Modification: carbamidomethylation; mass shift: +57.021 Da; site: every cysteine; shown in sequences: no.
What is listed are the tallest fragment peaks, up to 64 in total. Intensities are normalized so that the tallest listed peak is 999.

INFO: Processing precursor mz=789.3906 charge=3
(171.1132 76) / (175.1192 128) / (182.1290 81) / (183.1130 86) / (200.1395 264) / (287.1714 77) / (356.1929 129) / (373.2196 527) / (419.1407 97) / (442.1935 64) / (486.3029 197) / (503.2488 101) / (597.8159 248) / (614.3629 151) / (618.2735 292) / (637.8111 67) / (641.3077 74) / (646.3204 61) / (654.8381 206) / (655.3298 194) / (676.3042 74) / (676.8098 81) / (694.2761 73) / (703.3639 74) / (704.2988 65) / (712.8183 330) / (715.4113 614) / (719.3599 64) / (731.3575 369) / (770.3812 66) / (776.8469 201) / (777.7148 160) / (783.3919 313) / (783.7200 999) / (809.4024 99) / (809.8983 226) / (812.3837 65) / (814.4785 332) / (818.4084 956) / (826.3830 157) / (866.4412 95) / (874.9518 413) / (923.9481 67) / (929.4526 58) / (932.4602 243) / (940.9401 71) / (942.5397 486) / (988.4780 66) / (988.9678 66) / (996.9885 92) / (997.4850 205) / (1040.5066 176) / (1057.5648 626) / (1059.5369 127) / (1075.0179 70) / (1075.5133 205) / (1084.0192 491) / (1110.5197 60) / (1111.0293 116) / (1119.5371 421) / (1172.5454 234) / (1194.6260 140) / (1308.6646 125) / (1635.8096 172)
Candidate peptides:
- KASSEDLPTENHDQVTQLPTR: confident, 99%
Mods: none | Chemical formula: C98H160N30O38 | Theoretical neutral mass: 2365.1510 Da | Precursor mass error: -0.4 ppm | Backbone bonds with an ion: 18 of 20 | Protein: Cytoskeleton protein RodZ (rodZ, A0A6L9JID9) | Position in protein: 157-177 | Species: Photorhabdus laumondii | Measured neutral mass: 2365.150 Da
Assignments:
783.72	precursor-NH3 3+
818.41	y14 2+
1057.56	y9
715.41	y6
373.22	y3
1084.02	y19 2+
942.54	y8
1119.54	y20 2+
874.95	y15 2+
731.36	b7
814.48	y7
712.82	b13 2+
783.39	precursor-H2O 3+
618.27	b6
200.14	b2
597.82	y10 2+
932.46	y16 2+
1172.55	b11
809.90	y14-NH3 2+
654.84	y11 2+
997.49	b18 2+
1075.51	y19-NH3 2+
776.85	b14 2+
486.30	y4
655.33	y11 2+ M+1
1040.51	y18 2+
1635.81	y14
826.38	b15 2+
614.36	y5
1194.63	y10
356.19	b4-H2O
175.12	y1
1308.66	y11
1111.03	y20-NH3 2+
503.25	b5
809.40	y14-H2O 2+
419.14	internal SSED
866.44	y15-NH3 2+
996.99	y17 2+
183.11	b2-NH3
182.13	b2-H2O
287.17	b3
703.36	a7
694.28	internal PTENHD
940.94	b17 2+
1075.02	y19-H2O 2+
923.95	y16-NH3 2+
988.97	b18-NH3 2+
988.48	b18-H2O 2+
704.30	b13-NH3 2+
719.36	y12 2+
442.19	internal PTEN
929.45	b9

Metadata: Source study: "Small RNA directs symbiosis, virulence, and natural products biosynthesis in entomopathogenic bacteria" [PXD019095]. The sample was taken from Photorhabdus laumondii. Proteins were proteolysed with trypsin. The instrument in this experiment was Q Exactive.